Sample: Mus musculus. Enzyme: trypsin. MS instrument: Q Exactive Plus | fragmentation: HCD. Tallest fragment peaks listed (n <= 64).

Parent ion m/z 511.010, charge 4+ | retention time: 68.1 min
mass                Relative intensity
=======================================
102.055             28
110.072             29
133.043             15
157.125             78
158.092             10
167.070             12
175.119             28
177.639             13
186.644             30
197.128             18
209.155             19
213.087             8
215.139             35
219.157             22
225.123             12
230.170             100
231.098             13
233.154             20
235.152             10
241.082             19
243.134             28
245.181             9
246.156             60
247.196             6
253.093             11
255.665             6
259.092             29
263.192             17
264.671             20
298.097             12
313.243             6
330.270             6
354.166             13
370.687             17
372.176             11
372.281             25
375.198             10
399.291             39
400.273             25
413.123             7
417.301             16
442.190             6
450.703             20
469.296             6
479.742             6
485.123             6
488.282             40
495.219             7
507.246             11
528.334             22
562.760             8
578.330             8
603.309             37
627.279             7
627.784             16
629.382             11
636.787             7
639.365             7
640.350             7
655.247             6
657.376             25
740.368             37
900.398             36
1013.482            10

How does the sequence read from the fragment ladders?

A precursor at m/z 511.010 with charge 4+ means a neutral mass of 2040.011 Da.

The y series is read from the C-terminus and starts from water plus a proton (19.018):
y1 175.119: +156.101 = R
y2 246.156: +71.037 = A
y3 375.198: +129.042 = E
y4 488.282: +113.084 = L/I
y5 603.309: +115.027 = D
y6 740.368: +137.059 = H
y7 900.398: +160.030 = C(+57.02)
y8 1013.482: +113.084 = L/I
The gap from the last y ion to the whole peptide (MH+) is 1027.54, which corresponds to residues not identified by this step

The b ions, taken from the N-terminus, build up from a proton (1.007):
b? 400.273: +399.266 = maybe A + V, or G + L/I, after taking off the terminal +229.16; order not shown
b? 528.334: +128.061 = Q
b? 657.376: +129.042 = E

Joining the ladders at b 657.376 and y 1013.482: 371.17 = residues not identified by this step

From these steps alone: {399.266}QE{371.17}LC(+57.02)HDLEAR. Mass does not tell L from I, so L stands for either.

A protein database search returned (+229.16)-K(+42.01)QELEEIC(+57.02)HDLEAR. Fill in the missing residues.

399.266 = (+229.16)-K(+42.01) (calculated 399.268)
371.17 = LEE (calculated 371.169)
Peptide mass: 2040.015 Da (calculated).

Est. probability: 90%
Labelled peaks:
y1: 175.119
y2: 246.156
y3: 375.198
y4: 488.282
y5: 603.309
y6: 740.368
y6²⁺: 370.687
y7: 900.398
y7²⁺: 450.703
y8: 1013.482
y8²⁺: 507.246
b1: 400.273
b2: 528.334
b2²⁺: 264.671
b3: 657.376
y1-NH3: 158.092
y7-NH3²⁺: 442.190
y9-H2O²⁺: 562.760
y10-H2O²⁺: 627.279
b2-H2O²⁺: 255.665
b3-H2O: 639.365
b3-NH3: 640.350
a1: 372.281
a3: 629.382
internal EL-CO: 215.139
internal EL-H2O: 225.123
internal EE-CO: 231.098
internal EE-H2O: 241.082
internal EL: 243.134
internal HD: 253.093
internal EE: 259.092
internal C(+57.02)H: 298.097
internal ELE-H2O: 354.166
internal ELE: 372.176
internal C(+57.02)HD: 413.123
internal HDLE: 495.219
Imm-E: 102.055
Imm-H: 110.072
Imm-C(cam): 133.043
cleaved tag: 230.170